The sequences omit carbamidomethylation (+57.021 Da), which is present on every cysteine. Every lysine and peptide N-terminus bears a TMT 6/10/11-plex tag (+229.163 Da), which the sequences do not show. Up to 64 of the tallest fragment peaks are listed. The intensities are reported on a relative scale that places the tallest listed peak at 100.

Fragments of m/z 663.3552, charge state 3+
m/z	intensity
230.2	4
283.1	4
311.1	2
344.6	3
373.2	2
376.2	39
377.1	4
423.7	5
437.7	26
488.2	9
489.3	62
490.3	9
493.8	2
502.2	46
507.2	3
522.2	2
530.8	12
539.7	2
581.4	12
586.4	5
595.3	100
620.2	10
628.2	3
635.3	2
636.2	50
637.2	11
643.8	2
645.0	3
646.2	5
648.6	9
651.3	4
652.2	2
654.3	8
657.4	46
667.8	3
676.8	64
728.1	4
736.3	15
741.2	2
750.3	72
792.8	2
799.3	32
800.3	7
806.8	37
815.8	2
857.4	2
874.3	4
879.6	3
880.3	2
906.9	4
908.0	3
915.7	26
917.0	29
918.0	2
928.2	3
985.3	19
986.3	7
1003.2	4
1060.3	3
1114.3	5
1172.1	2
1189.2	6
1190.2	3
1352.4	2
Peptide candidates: {"RSNTGEEGEYFLK": "99%"}
Modifications: only the fixed ones
Elemental formula: C82[13C]8H140N20[15N]2O28
Matched intensity: 76%
Source protein: RNA-binding protein Nova-2 (Nova2, A0A1W2P872)
Position in protein: 24-36
Species: Mus musculus
Measured neutral mass: 1987.044 Da
Peaks accounted for:
ion	m/z
b4 2+	344.6
y1	376.2
y1 isotope	377.1
b6 2+	437.7
y2	489.3
y2 isotope	490.3
b7 2+	502.2
b8 2+	530.8
b9 2+	595.3
y3	636.2
y3 isotope	637.2
parent-H2O 3+	657.4
b10 2+	676.8
b11 2+	750.3
y4	799.3
y4 isotope	800.3
b12 2+	806.8
b6	874.3
y5	928.2
y6	985.3
b7	1003.2
b8	1060.3
y7	1114.3
b9	1189.2
b9 isotope	1190.2
b10	1352.4

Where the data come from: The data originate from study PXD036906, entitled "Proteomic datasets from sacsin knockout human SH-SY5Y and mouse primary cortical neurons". The sample material stems from Mus musculus. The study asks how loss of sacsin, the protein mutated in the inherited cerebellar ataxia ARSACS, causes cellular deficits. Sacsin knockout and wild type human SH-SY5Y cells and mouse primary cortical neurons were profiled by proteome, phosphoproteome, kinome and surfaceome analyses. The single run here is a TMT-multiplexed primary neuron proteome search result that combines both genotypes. Digestion: trypsin. Which fragmentation method? CID. Fragment tolerance: 0.5 m/z.